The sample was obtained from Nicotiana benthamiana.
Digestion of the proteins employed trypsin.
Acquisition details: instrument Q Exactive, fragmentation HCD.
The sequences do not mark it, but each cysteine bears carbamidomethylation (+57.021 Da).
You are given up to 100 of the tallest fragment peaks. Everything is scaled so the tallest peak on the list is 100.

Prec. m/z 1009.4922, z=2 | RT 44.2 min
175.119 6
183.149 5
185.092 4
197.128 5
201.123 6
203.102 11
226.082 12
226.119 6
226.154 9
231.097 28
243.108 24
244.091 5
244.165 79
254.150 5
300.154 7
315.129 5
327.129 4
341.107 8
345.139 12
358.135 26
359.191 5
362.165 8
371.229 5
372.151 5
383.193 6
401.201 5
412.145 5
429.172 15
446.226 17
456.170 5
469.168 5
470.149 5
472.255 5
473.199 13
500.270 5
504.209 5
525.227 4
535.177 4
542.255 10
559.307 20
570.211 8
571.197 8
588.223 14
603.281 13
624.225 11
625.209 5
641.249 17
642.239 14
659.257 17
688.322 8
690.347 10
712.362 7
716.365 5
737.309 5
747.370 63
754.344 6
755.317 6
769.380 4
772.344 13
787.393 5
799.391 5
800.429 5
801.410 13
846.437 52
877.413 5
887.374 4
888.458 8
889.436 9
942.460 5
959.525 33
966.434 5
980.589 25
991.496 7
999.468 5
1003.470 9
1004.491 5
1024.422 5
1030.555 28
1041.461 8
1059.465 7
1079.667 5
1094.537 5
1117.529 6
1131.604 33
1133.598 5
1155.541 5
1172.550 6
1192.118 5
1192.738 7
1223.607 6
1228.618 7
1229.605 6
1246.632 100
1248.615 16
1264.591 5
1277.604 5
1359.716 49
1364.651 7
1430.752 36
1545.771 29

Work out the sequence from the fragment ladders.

The neutral mass of the precursor (m/z 1009.4922, 2+) is 2016.970 Da.

Reading the y ions from the C-terminus, with water plus a proton (19.018) as the start:
y2 244.165: +225.147 = a gap, perhaps K + P
y3 359.191: +115.026 = D
y4 446.226: +87.035 = S
y5 559.307: +113.081 = L/I
y6 690.347: +131.040 = M
y7 747.370: +57.023 = G
y8 846.437: +99.067 = V
y9 959.525: +113.088 = L/I
y10 1030.555: +71.030 = A
y11 1131.604: +101.049 = T
y12 1246.632: +115.028 = D
y13 1359.716: +113.084 = L/I
y14 1430.752: +71.036 = A
y15 1545.771: +115.019 = D
What remains between the final y ion and the whole peptide (MH+)? 472.21 = an open gap

b-ion ladder, read starting at the N-terminus, from a single proton (1.007):
b2 231.097: +230.090 = a gap, perhaps E + T, or M + V
b3 345.139: +114.042 = N
b4 473.199: +128.060 = Q
b5 588.223: +115.024 = D
b6 659.257: +71.034 = A
b7 772.344: +113.087 = L/I
b8 887.374: +115.030 = D
b10 1059.465: +172.091 = a gap, perhaps A + T
b11 1172.550: +113.085 = L/I

Result: [230.090]NQDALDTALVGMLSD[225.147], incomplete where a mass is shown. Each L may be isoleucine.

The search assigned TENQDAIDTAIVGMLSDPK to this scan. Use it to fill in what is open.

- TE: calculated 230.090, observed 230.090
- PK: calculated 225.148, observed 225.147
The whole peptide comes to 2016.967 Da, against 2016.970 measured.

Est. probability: 99%
Fragment ions:
y(2): 244.17
y(3): 359.19
y(4): 446.23
y(5): 559.31
y(6): 690.35
y(7): 747.37
y(8): 846.44
y(9): 959.53
y(10): 1030.56
y(11): 1131.60
y(12): 1246.63
y(13): 1359.72
y(14): 1430.75
y(15): 1545.77
b(2): 231.10
b(3): 345.14
b(4): 473.20
b(5): 588.22
b(6): 659.26
b(7): 772.34
b(8): 887.37
b(10): 1059.47
b(11): 1172.55
y(2)-H2O: 226.15
y(12)-H2O: 1228.62
y(12)-NH3: 1229.61
b(3)-H2O: 327.13
b(4)-NH3: 456.17
b(5)-H2O: 570.21
b(5)-NH3: 571.20
b(6)-H2O: 641.25
b(6)-NH3: 642.24
b(7)-NH3: 755.32
a(2): 203.10
internal LS: 201.12
internal EN-H2O: 226.08
internal NQ: 243.11
internal EN: 244.09
internal DAI: 300.15
internal QDA: 315.13
internal NQD: 358.14
internal ENQ: 372.15
internal AIDT: 401.20
internal NQDA: 429.17